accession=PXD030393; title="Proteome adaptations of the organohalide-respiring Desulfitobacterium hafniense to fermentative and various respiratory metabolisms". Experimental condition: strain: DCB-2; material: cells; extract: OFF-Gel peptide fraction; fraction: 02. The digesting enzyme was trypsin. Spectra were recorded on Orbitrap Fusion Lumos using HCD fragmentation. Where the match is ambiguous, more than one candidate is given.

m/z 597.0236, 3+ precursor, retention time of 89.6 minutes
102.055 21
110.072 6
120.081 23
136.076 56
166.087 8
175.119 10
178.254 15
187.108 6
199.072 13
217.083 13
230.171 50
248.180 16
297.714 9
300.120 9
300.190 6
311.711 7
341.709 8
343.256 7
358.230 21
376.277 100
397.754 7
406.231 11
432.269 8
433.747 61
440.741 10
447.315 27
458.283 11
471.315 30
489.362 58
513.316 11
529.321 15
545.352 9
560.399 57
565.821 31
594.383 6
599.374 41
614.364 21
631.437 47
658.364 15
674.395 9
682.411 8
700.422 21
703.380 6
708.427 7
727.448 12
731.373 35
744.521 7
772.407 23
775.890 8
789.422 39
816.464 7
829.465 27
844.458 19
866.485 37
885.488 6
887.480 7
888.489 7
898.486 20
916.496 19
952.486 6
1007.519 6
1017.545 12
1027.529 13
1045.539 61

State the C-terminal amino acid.
The residue is lysine (K).

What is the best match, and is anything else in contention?
1) [TMT6plex]-QLQTESELAALK[TMT6plex] [0.99]

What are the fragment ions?
102.055 Imm-E
199.072 int ES-H2O
217.083 int ES
230.171 whole tag
358.230 b1
376.277 y1
471.315 b2
489.362 y2
560.399 y3
599.374 b3
631.437 y4
682.411 b4-H2O
700.422 b4
744.521 y5
829.465 b5
898.486 b6-H2O
916.496 b6
1017.545 a7
1027.529 b7-H2O
1045.539 b7

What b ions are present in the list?
b1, b2, b3, b4, b5, b6 and b7.

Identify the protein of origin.
Uncharacterized protein (Dhaf_4157, B8FTS3), residues 187 to 198.

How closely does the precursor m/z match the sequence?
Calc. m/z 597.0206, error +5.1 ppm.